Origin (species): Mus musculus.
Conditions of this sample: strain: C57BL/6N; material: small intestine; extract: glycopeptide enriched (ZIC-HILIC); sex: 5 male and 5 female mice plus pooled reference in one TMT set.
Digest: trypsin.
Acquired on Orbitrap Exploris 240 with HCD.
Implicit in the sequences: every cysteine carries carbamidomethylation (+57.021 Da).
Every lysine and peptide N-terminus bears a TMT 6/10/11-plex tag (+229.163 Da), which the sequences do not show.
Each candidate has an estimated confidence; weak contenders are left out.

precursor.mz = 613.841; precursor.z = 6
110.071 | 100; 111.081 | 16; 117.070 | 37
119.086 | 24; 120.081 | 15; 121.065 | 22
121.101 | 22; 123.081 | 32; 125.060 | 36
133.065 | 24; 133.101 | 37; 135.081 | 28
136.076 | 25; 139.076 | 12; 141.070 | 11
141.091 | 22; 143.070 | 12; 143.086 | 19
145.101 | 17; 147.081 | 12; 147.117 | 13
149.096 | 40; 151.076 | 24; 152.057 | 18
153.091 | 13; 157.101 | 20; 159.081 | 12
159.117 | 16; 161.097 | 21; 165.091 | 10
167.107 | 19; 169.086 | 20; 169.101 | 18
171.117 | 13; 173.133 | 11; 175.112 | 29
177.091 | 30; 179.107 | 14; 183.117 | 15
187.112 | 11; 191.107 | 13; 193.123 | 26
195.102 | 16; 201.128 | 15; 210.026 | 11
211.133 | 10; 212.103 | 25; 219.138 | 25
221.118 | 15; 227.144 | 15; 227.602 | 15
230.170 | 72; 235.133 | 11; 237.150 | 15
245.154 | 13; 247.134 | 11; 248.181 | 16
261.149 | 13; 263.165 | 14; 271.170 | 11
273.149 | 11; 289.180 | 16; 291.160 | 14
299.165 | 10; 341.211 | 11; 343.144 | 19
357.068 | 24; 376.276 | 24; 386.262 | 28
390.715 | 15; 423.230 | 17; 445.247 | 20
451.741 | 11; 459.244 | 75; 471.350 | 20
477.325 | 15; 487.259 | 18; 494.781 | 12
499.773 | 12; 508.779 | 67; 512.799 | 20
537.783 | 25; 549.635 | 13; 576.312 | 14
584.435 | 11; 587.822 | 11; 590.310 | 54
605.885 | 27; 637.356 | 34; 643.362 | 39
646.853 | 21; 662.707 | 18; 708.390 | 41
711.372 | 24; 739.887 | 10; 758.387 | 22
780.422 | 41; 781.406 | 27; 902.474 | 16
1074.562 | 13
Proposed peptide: ALNDHHVYLEGTLLKPNMVTAGHACTK (almost certain, 99%)
Mods: only the fixed ones | Formula: C154[13C]12H268N41[15N]3O45S2 | Theoretical neutral mass: 3676.9790 Da | Matched intensity: 40% | Cleavages seen: 18 of 26 | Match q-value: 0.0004 | From protein: Fructose-bisphosphate aldolase B (Aldob, Q91Y97) | Protein positions: 216-242
Fragment ions: imm(H) = 110.071, b_6²⁺ = 459.244, intact tag = 230.170, b_7²⁺ = 508.779, b_8²⁺ = 590.310, y_4 = 708.390, b_5 = 780.422, b_4 = 643.362, y_3 = 637.356, b_12-H2O²⁺ = 781.406, imm(Y) = 136.076, y_8²⁺ = 537.783, y_1 = 376.276, b_10²⁺ = 711.372, y_12²⁺ = 758.387, b_9²⁺ = 646.853, int. PNM = 343.144, y_14³⁺ = 662.707, y_7²⁺ = 487.259, y_5²⁺ = 423.230, y_6 = 902.474, y_2 = 477.325, b_5²⁺ = 390.715, y_8 = 1074.562, b_7-H2O²⁺ = 499.773, y_6²⁺ = 451.741, int. LLK = 584.435, b_11²⁺ = 739.887